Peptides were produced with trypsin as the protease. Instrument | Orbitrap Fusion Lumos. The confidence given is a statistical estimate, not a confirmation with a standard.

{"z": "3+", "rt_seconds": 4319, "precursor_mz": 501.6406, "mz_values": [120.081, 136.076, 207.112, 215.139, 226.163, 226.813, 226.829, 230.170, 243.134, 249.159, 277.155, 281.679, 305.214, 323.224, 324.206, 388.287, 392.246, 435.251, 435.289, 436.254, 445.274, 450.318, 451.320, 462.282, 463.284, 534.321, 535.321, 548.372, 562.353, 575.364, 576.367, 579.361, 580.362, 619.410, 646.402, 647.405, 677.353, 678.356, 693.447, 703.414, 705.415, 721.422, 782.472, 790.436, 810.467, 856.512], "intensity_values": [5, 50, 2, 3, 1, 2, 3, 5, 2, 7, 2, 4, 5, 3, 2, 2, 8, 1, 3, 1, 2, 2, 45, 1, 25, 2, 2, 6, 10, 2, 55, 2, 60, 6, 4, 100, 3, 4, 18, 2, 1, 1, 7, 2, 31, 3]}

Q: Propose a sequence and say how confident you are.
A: [TMTpro]-SALAYLEK[TMTpro] (near certain)

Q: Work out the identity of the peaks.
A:
- 136.076: imm. Y
- 215.139: int(LE-CO)
- 226.163: y(1)++
- 243.134: int(LE)
- 249.159: int(YL-CO)
- 277.155: int(YL)
- 281.679: y(2)-H2O++
- 305.214: tag ion
- 392.246: b(1)+
- 435.289: a(2)+
- 445.274: b(2)-H2O+
- 451.320: y(1)+
- 463.284: b(2)+
- 548.372: a(3)+
- 562.353: y(2)-H2O+
- 576.367: b(3)+
- 580.362: y(2)+
- 619.410: a(4)+
- 647.405: b(4)+
- 693.447: y(3)+
- 782.472: a(5)+
- 810.467: b(5)+
- 856.512: y(4)+